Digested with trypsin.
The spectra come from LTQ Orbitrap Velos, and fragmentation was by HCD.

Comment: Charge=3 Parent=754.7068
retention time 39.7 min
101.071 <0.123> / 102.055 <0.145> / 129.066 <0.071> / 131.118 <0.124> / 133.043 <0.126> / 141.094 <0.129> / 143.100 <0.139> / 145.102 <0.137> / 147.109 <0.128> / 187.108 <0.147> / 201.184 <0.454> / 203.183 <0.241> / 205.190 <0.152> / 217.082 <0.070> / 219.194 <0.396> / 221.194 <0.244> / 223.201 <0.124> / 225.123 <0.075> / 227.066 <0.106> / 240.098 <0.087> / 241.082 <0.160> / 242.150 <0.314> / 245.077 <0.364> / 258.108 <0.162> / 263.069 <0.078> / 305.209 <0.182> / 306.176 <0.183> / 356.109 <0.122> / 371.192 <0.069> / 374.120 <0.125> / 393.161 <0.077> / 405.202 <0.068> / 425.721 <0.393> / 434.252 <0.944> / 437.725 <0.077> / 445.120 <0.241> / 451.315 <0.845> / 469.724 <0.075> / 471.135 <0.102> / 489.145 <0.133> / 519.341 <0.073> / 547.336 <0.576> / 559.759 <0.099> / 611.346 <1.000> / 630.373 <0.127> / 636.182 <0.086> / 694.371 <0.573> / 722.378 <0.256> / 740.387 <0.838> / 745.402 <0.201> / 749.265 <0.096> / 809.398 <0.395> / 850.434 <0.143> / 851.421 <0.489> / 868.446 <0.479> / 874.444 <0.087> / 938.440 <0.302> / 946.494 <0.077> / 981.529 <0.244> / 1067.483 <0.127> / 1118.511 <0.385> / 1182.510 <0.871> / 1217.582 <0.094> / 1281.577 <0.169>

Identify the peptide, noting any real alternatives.
#1 [iTRAQ8plex]-ELM[Oxidation]DEEDVLQEC[Carbamidomethyl]K[iTRAQ8plex] (prob. 99%)

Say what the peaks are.
m/z 101.071: imm(Q)
m/z 102.055: imm(E)
m/z 133.043: imm(C(cam))
m/z 217.082: internal-DE-CO
m/z 227.066: internal-DE-H2O
m/z 240.098: internal-QE-H2O
m/z 242.150: internal-LQ
m/z 245.077: internal-DE
m/z 258.108: internal-QE
m/z 263.069: internal-M[Oxidation]D
m/z 305.209: tag ion
m/z 306.176: y2²⁺
m/z 356.109: internal-DEE-H2O
m/z 371.192: internal-LQE
m/z 374.120: internal-DEE
m/z 425.721: y4-H2O²⁺
m/z 434.252: b1
m/z 451.315: y1
m/z 489.145: internal-DEED
m/z 519.341: a2
m/z 547.336: b2
m/z 611.346: y2
m/z 630.373: b3-CH4SO
m/z 694.371: b3
m/z 722.378: y3-H2O
m/z 740.387: y3
m/z 745.402: b4-CH4SO
m/z 809.398: b4
m/z 850.434: y4-H2O
m/z 851.421: y4-NH3
m/z 868.446: y4
m/z 874.444: b5-CH4SO
m/z 938.440: b5
m/z 981.529: y5
m/z 1067.483: b6
m/z 1118.511: b7-CH4SO
m/z 1182.510: b7
m/z 1217.582: b8-CH4SO
m/z 1281.577: b8